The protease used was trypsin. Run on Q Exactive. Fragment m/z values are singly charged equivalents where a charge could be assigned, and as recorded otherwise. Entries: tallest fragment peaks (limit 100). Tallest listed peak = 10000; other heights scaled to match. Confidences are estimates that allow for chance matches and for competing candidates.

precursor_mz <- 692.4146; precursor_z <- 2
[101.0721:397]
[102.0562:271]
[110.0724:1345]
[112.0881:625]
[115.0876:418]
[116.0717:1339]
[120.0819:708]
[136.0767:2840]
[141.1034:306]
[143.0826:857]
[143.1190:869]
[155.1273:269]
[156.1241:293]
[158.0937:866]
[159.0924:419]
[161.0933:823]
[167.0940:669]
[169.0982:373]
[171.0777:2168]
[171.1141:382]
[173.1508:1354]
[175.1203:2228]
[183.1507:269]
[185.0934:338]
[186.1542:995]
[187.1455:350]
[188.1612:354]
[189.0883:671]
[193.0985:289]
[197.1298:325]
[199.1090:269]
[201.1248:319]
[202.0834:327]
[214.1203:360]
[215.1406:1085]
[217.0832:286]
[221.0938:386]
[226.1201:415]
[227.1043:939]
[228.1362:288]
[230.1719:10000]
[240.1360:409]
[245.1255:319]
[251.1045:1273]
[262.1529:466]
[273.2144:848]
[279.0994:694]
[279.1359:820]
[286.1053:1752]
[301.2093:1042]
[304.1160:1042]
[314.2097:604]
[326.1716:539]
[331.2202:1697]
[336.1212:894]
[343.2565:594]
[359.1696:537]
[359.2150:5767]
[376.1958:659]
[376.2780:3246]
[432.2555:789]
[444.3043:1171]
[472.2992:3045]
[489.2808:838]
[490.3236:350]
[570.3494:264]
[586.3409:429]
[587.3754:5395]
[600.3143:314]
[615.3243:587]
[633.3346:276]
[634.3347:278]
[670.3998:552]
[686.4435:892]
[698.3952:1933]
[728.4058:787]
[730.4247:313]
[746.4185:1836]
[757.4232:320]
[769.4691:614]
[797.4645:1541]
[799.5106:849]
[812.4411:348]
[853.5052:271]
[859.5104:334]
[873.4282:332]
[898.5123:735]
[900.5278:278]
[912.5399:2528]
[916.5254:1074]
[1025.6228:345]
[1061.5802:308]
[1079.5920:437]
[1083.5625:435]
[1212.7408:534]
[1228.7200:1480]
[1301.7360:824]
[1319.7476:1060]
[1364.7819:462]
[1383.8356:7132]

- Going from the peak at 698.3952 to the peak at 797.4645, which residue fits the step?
  The gap is 99.0693, which matches valine (V), residue mass 99.0684.

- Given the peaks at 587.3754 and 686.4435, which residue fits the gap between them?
  The gap comes to 99.0681. The residue that fits is valine (V), residue mass 99.0684.

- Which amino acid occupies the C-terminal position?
  K, lysine.

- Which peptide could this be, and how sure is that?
  [+229.1629]-ELPEVPNK[+229.1629], high

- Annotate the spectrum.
  - y1, 376.2780
- y2, 490.3236
- y3, 587.3754
- y4, 686.4435
- y6, 912.5399
- y7, 1025.6228
- b1, 359.2150
- b2, 472.2992
- b4, 698.3952
- b5, 797.4645
- y3-NH3, 570.3494
- a1, 331.2202
- a2, 444.3043
- a4, 670.3998
- a5, 769.4691
- precursor, 1383.8356
- internal PEV, 326.1716
- immonium E, 102.0562
- tag ion, 230.1719

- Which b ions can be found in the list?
  b1, b2, b4 and b5.

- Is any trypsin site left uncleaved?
  None present.

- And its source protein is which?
  Dihydrolipoyl dehydrogenase (pdhL, Q0KBV8), residues 291 to 298.